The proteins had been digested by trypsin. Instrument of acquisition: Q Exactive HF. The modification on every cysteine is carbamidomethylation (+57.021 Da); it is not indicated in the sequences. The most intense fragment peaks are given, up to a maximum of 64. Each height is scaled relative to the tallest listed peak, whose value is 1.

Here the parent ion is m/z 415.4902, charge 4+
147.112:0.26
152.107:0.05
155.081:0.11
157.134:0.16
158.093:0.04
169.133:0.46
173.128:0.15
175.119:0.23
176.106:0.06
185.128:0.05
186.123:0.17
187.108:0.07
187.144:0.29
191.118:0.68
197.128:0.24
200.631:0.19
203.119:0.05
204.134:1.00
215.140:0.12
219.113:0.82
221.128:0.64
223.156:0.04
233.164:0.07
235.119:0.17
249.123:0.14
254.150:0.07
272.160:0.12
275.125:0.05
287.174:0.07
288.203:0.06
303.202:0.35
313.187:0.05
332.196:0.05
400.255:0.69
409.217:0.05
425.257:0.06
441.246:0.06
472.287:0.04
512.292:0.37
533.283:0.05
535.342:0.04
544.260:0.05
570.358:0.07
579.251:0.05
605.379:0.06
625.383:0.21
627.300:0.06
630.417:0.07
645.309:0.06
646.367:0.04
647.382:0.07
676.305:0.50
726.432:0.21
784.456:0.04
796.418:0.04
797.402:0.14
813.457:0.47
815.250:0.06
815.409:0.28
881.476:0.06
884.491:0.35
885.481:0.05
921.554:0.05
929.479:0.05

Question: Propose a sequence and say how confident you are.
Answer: FALPTAHHTLGLPVGK
Certainty: confident, 99%

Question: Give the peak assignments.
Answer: 147.11 y1, 152.11 y3^2, 157.13 int. AL-CO, 169.13 int. PV-CO, 185.13 int. AL, 186.12 y2-H2O, 187.11 y2-NH3, 187.14 int. TL-CO, 191.12 a2, 197.13 int. PV, 200.63 y4^2, 204.13 y2, 215.14 int. TL, 219.11 b2, 254.15 int. PVG, 272.16 int. TLG, 275.13 int. HH, 303.20 y3, 332.20 b3, 400.26 y4, 409.22 int. HTLG, 544.26 int. PTAHH, 570.36 y6, 645.31 int. PTAHHT, 921.55 y9

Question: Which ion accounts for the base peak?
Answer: You are looking at y2 at m/z 204.134, which corresponds to the last 2 residues (GK), charge 1+.

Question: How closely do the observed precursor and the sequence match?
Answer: The deviation from the calculated m/z of 415.4899 is +0.8 ppm.

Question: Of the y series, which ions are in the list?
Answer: y1, y2, y3, y4, y6 and y9.